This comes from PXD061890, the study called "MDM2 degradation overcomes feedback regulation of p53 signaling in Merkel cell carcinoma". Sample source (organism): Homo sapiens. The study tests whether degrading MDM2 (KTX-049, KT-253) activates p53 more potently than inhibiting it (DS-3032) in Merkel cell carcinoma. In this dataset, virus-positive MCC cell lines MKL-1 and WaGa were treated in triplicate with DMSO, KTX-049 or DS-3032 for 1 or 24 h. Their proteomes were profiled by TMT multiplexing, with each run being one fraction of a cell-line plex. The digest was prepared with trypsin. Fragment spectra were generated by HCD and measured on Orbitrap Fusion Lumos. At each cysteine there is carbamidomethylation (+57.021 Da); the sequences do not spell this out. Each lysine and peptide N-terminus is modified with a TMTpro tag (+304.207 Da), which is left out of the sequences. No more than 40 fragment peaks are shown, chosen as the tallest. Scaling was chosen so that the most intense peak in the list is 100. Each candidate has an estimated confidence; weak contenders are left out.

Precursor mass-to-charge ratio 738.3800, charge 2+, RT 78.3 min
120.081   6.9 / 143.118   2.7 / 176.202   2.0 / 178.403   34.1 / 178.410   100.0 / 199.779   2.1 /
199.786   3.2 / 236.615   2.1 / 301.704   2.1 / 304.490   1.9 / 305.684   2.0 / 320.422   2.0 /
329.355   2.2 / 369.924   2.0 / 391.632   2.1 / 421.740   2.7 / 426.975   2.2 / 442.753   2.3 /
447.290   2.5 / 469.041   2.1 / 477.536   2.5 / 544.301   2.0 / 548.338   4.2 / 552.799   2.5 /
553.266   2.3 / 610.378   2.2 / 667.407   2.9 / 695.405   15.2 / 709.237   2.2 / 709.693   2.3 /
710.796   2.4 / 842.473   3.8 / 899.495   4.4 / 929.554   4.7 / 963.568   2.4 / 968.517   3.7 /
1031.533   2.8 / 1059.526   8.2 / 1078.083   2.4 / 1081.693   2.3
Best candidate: AATFFGCIGID - 0.99
Modified residues: only the fixed ones
Monoisotopic mass: 1474.7451 Da
Error: +0.2 ppm
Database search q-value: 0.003
Precursor neutral mass: 1474.745 Da
Termini: one end was not made by the enzyme
Fragment ions:
ion	m/z
immonium F	120.081
b2	447.290
b3	548.338
a4	667.407
b4	695.405
b5	842.473
b6	899.495
a7	1031.533
b7	1059.526